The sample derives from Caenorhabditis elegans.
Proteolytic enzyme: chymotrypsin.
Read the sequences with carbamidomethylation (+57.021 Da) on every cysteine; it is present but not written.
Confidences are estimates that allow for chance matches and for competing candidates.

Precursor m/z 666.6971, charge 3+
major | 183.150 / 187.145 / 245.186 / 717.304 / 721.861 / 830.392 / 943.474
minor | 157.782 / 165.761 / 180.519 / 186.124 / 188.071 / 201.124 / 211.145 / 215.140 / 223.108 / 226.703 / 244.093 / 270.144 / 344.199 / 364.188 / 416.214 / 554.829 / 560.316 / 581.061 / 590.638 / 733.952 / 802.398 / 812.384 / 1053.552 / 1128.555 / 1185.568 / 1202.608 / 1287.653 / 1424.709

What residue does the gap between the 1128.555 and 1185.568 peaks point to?
That is a gap of 57.013, so it matches glycine (G) (residue mass 57.021).

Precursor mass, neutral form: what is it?
1997.069 Da, i.e. (m/z − 1.00728) × 3.

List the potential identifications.
KGTEDADLINAGKEPITLL, probability 99%

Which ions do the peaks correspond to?
int(PI-CO) 183.15
b2 186.12
int(IT-CO) 187.15
int(PI) 211.15
int(IT) 215.14
y2 245.19
b3-NH3 270.14
b4 416.21
b7 717.30
b14^2+ 721.86
a8 802.40
b8-H2O 812.38
b8 830.39
b9 943.47
b11 1128.56
b12 1185.57
b14-H2O 1424.71

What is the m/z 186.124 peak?
Assignment for m/z 186.124: b2, i.e. the first 2 residues (KG), charge 1+.

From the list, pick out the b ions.
b2, b4, b7, b8, b9, b11, b12 and b14.